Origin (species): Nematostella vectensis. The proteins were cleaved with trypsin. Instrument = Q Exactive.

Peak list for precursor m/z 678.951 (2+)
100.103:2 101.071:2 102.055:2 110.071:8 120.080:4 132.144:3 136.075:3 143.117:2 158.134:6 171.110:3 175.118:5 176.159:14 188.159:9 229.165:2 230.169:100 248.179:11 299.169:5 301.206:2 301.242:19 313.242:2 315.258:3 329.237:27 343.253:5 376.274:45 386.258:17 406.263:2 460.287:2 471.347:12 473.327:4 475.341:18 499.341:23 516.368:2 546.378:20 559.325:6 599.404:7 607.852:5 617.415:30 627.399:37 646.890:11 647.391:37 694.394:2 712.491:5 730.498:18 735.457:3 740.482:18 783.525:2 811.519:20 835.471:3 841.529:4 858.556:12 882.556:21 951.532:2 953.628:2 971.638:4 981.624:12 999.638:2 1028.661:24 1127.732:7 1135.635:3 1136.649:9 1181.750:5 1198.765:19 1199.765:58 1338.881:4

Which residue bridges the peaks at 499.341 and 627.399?
With a residue mass of 128.059, glutamine (Q) matches the gap of 128.058.

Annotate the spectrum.
376.274 (y1 +K[TMT6plex]), 475.341 (y2 +V), 546.378 (y3 +A), 617.415 (y4 +A), 730.498 (y5 +I), 858.556 (y6 +Q), 971.638 (y7 +L), 1028.661 (y8 +G), 329.237 (b1 +[TMT6plex]-V), 386.258 (b2 +G), 499.341 (b3 +L), 627.399 (b4 +Q), 740.482 (b5 +I), 811.519 (b6 +A), 882.556 (b7 +A), 981.624 (b8 +V), 599.404 (y4-H2O), 841.529 (y6-NH3), 301.242 (a1), 471.347 (a3), 712.491 (a5), 783.525 (a6), 953.628 (a8), 299.169 (int(GLQ)), 101.071 (imm(Q)), 230.169 (intact tag)

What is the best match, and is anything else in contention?
[TMT6plex]-VGLQIAAVK[TMT6plex]
Est. probability: 0.99

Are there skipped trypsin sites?
No missed sites.